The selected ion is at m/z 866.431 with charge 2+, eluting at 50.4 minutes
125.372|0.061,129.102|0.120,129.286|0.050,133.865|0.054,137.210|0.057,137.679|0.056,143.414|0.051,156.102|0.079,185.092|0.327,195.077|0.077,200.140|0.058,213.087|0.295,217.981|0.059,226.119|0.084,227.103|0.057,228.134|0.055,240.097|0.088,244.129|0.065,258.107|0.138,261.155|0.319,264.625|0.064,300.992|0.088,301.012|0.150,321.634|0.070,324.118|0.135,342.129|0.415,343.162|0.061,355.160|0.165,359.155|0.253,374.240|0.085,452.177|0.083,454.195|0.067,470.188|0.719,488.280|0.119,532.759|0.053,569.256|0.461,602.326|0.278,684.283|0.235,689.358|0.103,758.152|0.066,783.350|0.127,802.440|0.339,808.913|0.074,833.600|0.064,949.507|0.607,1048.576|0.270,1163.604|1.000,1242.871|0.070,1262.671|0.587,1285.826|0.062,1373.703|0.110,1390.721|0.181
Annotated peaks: y2 +NK (261.155), y3 +I (374.240), y4 +N (488.280), y5 +N (602.326), y6 +K[Lactyl] (802.440), y7 +F (949.507), y8 +V (1048.576), y9 +D (1163.604), y10 +V (1262.671), y11 +Q (1390.721), y13^2 +PE (808.913), b2 +DP (213.087), b3 +E (342.129), b4 +Q (470.188), b5 +V (569.256), b6 +D (684.283), b7 +V (783.350), y1-18 (129.102), y2-17 (244.129), y11-17 (1373.703), b2-18 (195.077), b3-18 (324.118), b4-18 (452.177), a2 (185.092), internal-QV-28 (200.140), internal-PE (227.103), internal-QV (228.134), internal-EQ-18 (240.097), internal-EQ (258.107), internal-QVD (343.162), internal-PEQ (355.160)
Assignment: DPEQVDVFK[Lactyl]NNINK
Confidence in the match: 0.90
Modified residues: lactylation on K9
Theoretical neutral mass: 1730.8475 Da
Share of listed intensity explained: 82%
Bonds covered: 12 of 13
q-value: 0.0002
Neutral mass: 1730.847 Da
Order not shown by the fragments: N13-K14

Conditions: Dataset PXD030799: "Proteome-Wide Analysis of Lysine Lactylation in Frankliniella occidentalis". In terms of species, the sample is from Frankliniella sp. BIOUG14947-G11. Sample conditions: material: whole insect; extract: anti-lactyllysine immunoaffinity enrichment. The proteins were cleaved with trypsin. Fragment spectra were generated by HCD and measured on Q Exactive HF.